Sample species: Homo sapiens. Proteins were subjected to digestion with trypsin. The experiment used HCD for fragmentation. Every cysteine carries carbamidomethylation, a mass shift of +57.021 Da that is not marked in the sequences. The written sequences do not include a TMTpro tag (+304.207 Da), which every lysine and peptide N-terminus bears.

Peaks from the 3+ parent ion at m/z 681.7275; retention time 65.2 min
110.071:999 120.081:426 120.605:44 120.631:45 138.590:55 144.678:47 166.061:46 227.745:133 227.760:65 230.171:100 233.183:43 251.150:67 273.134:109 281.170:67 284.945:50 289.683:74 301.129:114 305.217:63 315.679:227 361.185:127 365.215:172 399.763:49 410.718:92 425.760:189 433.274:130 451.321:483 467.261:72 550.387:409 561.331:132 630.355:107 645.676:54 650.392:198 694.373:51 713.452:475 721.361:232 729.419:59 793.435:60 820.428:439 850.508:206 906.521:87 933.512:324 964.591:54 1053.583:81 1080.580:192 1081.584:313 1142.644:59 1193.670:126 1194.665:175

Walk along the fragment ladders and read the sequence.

The 3+ precursor at m/z 681.7275 corresponds to a neutral mass of 2042.161 Da.

Here is the y series, read from the C-terminus and starting from water plus a proton (19.018):
y1 451.321: +432.303 = K(+304.21)
y2 550.387: +99.066 = V
y3 713.452: +163.065 = Y
y4 850.508: +137.056 = H
Going from the last y ion to the whole peptide (MH+): 1192.66 = residues not identified by this step

The b ions, taken from the N-terminus, build up from a proton (1.007):
b1 433.274: +432.267 = Q with the terminal +304.21
b2 561.331: +128.057 = Q
b3 721.361: +160.030 = C(+57.02)
b4 820.428: +99.067 = V
b5 933.512: +113.084 = L/I
b6 1080.580: +147.068 = F
b7 1193.670: +113.090 = L/I

The matched sequence, QQCVLFLHYVK, has a theoretical mass of 2042.163 Da. The ladders do not distinguish L from I.

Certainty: 0.99
Explained peaks: 451.321 [y1]; 550.387 [y2]; 713.452 [y3]; 850.508 [y4]; 425.760 [y4++]; 433.274 [b1]; 561.331 [b2]; 721.361 [b3]; 820.428 [b4]; 933.512 [b5]; 1080.580 [b6]; 1193.670 [b7]; 251.150 [internal LH]; 273.134 [internal HY-CO]; 301.129 [internal HY]; 110.071 [imm H]; 120.081 [imm F]; 305.217 [cleaved tag]; 1194.665 [b7 isotope]